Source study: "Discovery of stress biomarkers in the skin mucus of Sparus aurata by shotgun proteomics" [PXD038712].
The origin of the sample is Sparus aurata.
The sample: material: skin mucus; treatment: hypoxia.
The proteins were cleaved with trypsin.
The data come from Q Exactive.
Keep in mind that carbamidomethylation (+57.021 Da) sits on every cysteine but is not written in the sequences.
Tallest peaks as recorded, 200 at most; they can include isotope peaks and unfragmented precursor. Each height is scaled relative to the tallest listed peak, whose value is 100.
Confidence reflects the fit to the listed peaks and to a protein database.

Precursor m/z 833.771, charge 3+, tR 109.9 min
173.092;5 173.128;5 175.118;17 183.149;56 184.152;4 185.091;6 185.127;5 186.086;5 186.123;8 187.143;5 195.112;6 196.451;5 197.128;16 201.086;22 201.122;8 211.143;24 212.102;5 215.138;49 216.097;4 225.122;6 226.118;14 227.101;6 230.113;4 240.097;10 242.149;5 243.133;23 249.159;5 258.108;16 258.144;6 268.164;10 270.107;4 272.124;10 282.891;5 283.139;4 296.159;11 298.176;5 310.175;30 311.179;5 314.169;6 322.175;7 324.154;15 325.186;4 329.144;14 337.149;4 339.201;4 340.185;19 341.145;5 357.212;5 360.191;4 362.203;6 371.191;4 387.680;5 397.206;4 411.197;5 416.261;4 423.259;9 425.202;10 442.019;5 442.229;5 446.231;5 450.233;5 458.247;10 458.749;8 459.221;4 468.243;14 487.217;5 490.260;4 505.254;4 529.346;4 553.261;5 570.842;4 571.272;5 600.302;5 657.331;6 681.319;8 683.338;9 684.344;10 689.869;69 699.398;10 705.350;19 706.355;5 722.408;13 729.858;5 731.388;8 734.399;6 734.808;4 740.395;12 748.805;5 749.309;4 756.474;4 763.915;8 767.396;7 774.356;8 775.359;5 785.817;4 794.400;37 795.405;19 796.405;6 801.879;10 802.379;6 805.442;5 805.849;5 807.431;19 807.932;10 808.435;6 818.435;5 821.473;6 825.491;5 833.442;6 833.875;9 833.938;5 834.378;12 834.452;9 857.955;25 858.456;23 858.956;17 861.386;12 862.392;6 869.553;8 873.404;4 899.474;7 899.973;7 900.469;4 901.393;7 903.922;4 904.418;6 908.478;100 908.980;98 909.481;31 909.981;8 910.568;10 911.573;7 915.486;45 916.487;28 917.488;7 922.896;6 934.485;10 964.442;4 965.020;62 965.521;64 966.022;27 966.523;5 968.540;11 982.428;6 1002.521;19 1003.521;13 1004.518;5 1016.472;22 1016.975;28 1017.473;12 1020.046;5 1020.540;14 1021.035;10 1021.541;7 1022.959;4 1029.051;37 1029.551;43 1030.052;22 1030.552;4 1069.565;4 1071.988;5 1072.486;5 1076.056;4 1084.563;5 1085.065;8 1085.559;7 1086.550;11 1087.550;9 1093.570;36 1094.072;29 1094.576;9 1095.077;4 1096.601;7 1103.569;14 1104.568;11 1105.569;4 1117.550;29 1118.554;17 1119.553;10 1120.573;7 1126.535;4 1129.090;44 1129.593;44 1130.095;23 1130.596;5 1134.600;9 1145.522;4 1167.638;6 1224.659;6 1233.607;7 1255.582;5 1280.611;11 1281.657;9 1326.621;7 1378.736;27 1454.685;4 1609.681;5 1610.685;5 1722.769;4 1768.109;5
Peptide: ELAEQITTSEQERDLNIIQIR (firm)
PTMs: none | Calculated monoisotopic mass: 2498.2976 Da | Explained intensity: 44% | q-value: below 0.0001 | Protein: Uncharacterized LOC115582431 (LOC115582431, A0A671USS1) | Taxon: Sparus aurata | Order not fixed by the main ion series: E1-L2, Q11-E12, R13-D14, N16-I17, Q19-I20
Fragment ions: 908.48 is y15^2, 908.98 is y15^2 M+1, 965.52 is y16^2 M+1, 965.02 is y16^2, 215.14 is a2, 1129.09 is y19^2, 1129.59 is y19^2 M+1, 1029.55 is y17^2 M+1, 1029.05 is y17^2, 1093.57 is y18^2, 909.48 is y15^2 M+2, 1094.07 is y18^2 M+1, 966.02 is y16^2 M+2, 857.96 is y14^2, 243.13 is b2, 858.46 is y14^2 M+1, 1130.10 is y19^2 M+2, 1030.05 is y17^2 M+2, 807.43 is y13^2, 858.96 is y14^2 M+2, 175.12 is y1, 329.14 is internal AEQ, 1020.54 is y17-NH3^2, 296.16 is b3-H2O, 807.93 is y13^2 M+1, 699.40 is y11^2, 1021.04 is y17-NH3^2 M+1, 425.20 is b4-H2O, 1094.58 is y18^2 M+2, 869.55 is y7, 763.92 is y12^2, 909.98 is y15^2 M+3, 1085.07 is y18-H2O^2 M+1, 899.97 is y15-H2O^2 M+1, 899.47 is y15-H2O^2, 767.40 is b7-H2O, 1021.54 is y17-NH3^2 M+2, 1120.57 is y19-NH3^2, 1085.56 is y18-H2O^2 M+2, 314.17 is b3, 808.44 is y13^2 M+2, 225.12 is b2-H2O, 1084.56 is y18-H2O^2, 966.52 is y16^2 M+3, 553.26 is b5-H2O, 571.27 is b5, 1020.05 is y17-H2O^2, 1130.60 is y19^2 M+3, 442.23 is internal LAEQ, 1030.55 is y17^2 M+3, 529.35 is y4, 371.19 is internal EQI, 570.84 is y9^2, 900.47 is y15-H2O^2 M+2, 416.26 is y3, 1095.08 is y18^2 M+3, 756.47 is y6